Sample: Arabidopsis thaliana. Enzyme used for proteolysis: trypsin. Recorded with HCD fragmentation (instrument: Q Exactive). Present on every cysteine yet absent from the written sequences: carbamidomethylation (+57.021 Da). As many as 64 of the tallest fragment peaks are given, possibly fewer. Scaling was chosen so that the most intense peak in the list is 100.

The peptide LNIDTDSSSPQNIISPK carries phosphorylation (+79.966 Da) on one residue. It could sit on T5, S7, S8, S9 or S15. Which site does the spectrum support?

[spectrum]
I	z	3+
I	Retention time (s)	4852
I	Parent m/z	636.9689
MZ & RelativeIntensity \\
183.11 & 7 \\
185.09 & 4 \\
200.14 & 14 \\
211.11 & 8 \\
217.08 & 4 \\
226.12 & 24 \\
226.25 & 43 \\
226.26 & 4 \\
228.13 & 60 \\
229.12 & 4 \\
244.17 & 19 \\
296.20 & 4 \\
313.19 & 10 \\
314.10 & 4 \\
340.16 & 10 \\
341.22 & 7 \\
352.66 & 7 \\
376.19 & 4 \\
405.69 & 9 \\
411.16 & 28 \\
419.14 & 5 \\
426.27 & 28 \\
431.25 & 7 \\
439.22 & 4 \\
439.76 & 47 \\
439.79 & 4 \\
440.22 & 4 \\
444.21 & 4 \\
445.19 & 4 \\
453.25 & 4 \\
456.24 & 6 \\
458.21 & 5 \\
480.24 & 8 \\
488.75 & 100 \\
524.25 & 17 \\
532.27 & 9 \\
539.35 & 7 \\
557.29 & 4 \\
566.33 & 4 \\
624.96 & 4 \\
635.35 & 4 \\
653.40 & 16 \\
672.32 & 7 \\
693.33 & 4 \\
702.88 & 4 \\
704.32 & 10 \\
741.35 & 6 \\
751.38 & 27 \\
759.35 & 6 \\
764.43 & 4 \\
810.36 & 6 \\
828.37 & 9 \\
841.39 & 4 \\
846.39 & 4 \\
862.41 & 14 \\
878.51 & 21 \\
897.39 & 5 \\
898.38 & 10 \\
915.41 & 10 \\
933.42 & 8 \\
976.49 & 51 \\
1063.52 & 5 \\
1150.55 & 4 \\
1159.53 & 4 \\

y3 at 411.16, y8++ at 488.75 and y8 at 976.49 can be explained by S15 but not by S9. The observation of y3 at 411.16, y8++ at 488.75 and y8 at 976.49 is consistent with S15 and inconsistent with S8. The signal assigned to y3 at 411.16, y8++ at 488.75 and y8 at 976.49 is compatible with S15 and not with S7. Site = S15; peptide = LNIDTDSSSPQNIIS[Phospho]PK.

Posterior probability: 99%
Fragment assignments: 244.17 is y2 | 411.16 is y3 | 524.25 is y4 | 751.38 is y6 | 376.19 is y6++ | 440.22 is y7++ | 976.49 is y8 | 488.75 is y8++ | 1063.52 is y9 | 532.27 is y9++ | 1150.55 is y10 | 841.39 is y15++ | 228.13 is b2 | 341.22 is b3 | 456.24 is b4 | 557.29 is b5 | 672.32 is b6 | 759.35 is b7 | 846.39 is b8 | 933.42 is b9 | 313.19 is y3-H3PO4 | 426.27 is y4-H3PO4 | 539.35 is y5-H3PO4 | 653.40 is y6-H3PO4 | 862.41 is y7-NH3 | 878.51 is y8-H3PO4 | 439.76 is y8-H3PO4++ | 480.24 is y8-NH3++ | 211.11 is b2-NH3 | 439.22 is b4-NH3 | 741.35 is b7-H2O | 828.37 is b8-H2O | 915.41 is b9-H2O | 200.14 is a2 | 185.09 is internal SP | 217.08 is internal DT | 226.12 is internal PQ | 229.12 is internal ID | 340.16 is internal PQN | 419.14 is internal DTDS | 444.21 is internal NIDT | 445.19 is internal IDTD | 453.25 is internal PQNI | 566.33 is internal PQNII